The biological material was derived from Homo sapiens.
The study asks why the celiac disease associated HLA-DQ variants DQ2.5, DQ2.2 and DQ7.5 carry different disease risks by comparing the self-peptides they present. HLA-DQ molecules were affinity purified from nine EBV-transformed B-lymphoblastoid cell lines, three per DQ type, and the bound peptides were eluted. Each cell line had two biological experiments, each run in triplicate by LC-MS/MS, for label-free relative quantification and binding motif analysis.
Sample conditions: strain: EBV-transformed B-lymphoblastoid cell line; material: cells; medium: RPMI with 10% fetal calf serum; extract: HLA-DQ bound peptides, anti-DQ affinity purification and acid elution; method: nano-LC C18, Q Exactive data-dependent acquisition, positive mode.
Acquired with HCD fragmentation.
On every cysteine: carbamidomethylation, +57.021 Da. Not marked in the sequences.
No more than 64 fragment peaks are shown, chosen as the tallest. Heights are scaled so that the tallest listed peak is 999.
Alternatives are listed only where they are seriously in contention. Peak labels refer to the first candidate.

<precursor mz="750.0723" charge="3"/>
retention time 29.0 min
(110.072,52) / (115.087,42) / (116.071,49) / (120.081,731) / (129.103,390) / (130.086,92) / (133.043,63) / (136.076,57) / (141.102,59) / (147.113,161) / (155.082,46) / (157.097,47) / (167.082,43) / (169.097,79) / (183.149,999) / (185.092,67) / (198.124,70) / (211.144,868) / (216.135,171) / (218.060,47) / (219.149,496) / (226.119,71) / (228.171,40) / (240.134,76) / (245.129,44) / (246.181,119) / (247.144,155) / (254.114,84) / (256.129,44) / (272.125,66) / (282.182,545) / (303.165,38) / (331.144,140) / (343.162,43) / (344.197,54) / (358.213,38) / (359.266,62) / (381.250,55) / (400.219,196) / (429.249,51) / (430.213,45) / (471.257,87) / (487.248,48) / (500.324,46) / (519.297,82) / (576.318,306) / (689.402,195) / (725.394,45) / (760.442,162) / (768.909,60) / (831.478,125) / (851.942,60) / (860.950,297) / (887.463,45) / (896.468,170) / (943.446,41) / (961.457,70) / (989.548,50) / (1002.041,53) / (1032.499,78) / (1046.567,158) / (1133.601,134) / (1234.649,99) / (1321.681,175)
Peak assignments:
y1 147.11
y2 246.18
y3 359.27
y4 519.30
y5 576.32
y6 689.40
y7 760.44
y8 831.48
y10 989.55
y11 1046.57
y12 1133.60
y13 1234.65
y14 1321.68
y15++ 725.39
y16++ 768.91
y18++ 860.95
y19++ 896.47
b2 247.14
b3 344.20
y1-H2O 129.10
y1-NH3 130.09
y2-H2O 228.17
y18-H2O++ 851.94
y19-H2O++ 887.46
a2 219.15
AP-CO internal 141.10
PS-CO internal 157.10
PS-H2O internal 167.08
AP internal 169.10
PL-CO internal 183.15
PS internal 185.09
SK-H2O internal 198.12
PL internal 211.14
SK internal 216.14
GC internal 218.06
FP internal 245.13
PSS-H2O internal 254.11
APS internal 256.13
PSS internal 272.13
PLA internal 282.18
SSK internal 303.17
LGC internal 331.14
APSS internal 343.16
FPL internal 358.21
PSSK internal 400.22
FPLA internal 429.25
GCLV internal 430.21
immonium F 120.08
immonium C(cam) 133.04
Top hit: VFPLAPSSKSTSGGTAALGCLVK
Confidence: 0.99
Could also be: n/a
Modifications: only the fixed ones
Calculated monoisotopic mass: 2247.1933 Da
Explained intensity: 91%
Bonds covered: 19 of 22
Neutral mass: 2247.195 Da
Order not fixed by the main ion series: V1-F2, P6-S7, G14-T15